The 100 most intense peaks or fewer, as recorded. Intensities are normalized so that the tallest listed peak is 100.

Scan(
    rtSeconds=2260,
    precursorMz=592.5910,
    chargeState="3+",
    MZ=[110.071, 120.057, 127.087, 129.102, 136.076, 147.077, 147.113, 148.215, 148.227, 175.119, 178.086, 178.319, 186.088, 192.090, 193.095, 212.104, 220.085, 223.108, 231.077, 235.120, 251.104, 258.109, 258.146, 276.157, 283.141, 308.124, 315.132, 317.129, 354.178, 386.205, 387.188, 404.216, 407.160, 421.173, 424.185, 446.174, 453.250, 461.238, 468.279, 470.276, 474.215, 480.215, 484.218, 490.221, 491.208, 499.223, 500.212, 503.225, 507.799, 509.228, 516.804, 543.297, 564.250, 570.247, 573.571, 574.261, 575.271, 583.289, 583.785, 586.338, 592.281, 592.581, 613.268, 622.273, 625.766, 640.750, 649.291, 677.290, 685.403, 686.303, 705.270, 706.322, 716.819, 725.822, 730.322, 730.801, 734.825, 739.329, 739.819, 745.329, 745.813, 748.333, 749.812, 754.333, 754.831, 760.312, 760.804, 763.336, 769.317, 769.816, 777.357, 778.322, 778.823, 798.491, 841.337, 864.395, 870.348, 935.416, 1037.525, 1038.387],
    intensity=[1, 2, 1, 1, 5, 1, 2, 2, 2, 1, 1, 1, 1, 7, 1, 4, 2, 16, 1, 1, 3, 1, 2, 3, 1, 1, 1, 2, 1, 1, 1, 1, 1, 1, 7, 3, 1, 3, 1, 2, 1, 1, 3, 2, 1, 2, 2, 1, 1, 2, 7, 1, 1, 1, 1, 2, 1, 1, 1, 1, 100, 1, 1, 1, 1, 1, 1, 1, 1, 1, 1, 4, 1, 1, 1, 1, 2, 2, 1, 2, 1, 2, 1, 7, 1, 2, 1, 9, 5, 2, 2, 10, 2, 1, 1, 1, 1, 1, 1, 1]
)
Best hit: no peptide assigned

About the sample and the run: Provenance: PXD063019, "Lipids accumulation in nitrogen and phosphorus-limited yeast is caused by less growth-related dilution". Organisms in this study: Yarrowia lipolytica and Rhodotorula toruloides. The study tests whether lipid accumulation in nitrogen- or phosphorus-limited oleaginous yeasts comes from higher lipid biosynthetic flux or from less dilution by growth, using 13C-glucose tracing and quantitative proteomics in Rhodotorula toruloides and Yarrowia lipolytica. These runs are label-free, absolute-quantification proteomics of R. toruloides lysate spiked with the UPS2 standard and fractionated by reverse-phase HPLC. The digesting enzyme was trypsin. Ions fragmented via HCD.